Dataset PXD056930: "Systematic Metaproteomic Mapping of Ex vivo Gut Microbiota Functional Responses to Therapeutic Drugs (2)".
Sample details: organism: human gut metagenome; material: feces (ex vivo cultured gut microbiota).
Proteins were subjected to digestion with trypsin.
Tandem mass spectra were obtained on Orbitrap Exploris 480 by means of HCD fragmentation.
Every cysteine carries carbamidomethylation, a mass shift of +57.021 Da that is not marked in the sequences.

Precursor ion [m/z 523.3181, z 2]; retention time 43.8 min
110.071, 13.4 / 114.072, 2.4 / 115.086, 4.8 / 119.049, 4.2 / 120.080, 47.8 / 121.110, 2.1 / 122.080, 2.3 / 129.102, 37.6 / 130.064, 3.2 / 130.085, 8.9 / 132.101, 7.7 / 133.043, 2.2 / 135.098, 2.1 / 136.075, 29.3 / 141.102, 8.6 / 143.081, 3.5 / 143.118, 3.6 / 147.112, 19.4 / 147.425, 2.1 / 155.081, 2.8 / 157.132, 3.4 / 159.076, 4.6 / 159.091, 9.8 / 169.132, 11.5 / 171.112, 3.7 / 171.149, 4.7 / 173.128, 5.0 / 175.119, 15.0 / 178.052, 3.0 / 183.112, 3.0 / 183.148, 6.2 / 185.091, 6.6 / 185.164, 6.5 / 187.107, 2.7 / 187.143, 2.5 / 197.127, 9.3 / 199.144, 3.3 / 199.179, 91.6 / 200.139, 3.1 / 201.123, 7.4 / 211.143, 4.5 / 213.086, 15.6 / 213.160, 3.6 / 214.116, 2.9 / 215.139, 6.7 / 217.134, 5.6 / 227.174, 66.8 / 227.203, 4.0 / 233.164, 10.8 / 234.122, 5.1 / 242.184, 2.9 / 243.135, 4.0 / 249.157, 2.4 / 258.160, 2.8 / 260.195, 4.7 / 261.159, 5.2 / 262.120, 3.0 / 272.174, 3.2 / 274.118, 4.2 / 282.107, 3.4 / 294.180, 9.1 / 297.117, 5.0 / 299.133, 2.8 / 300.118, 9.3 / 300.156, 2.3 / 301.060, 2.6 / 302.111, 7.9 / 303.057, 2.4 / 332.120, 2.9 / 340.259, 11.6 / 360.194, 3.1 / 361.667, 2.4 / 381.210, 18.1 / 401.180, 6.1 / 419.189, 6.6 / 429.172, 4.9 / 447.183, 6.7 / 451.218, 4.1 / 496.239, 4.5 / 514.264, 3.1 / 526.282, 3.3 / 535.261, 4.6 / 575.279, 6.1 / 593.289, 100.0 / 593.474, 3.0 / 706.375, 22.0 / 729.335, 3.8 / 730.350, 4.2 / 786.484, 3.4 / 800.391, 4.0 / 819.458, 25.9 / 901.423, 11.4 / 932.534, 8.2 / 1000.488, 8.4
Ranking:
#1 ILLIPDSFK [99%]
Molecular formula: C51H84N10O13
Precursor mass error: -0.3 ppm
Cleavages seen: 8 of 8
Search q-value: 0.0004
Annotation: {"y5+": 593.289, "a2+": 199.179, "b2+": 227.174, "imm(F)": 120.080, "y1-H2O+": 129.102, "y7+": 819.458, "y6+": 706.375, "y1+": 147.112, "y3+": 381.210, "internal-PD": 213.086, "b3+": 340.259, "internal-PDS": 300.118, "y2+": 294.180, "y1-NH3+": 130.085, "y8+": 932.534, "internal-PDSF": 447.183, "internal-PD-CO": 185.091, "internal-IP-CO": 183.148, "y5-H2O+": 575.279, "y4+": 496.239, "internal-IP": 211.143, "internal-PDS-H2O": 282.107}